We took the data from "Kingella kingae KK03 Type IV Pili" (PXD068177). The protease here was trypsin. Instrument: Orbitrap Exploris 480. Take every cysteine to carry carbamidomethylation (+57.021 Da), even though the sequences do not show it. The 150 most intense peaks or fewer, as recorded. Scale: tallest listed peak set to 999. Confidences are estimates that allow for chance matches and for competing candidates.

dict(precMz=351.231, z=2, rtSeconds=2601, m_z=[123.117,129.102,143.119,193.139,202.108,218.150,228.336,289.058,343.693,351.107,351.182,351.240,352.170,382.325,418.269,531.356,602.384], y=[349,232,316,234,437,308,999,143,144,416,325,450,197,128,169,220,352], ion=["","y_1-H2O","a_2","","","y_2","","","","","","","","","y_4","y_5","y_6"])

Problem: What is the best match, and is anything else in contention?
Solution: VAISLAK - 99%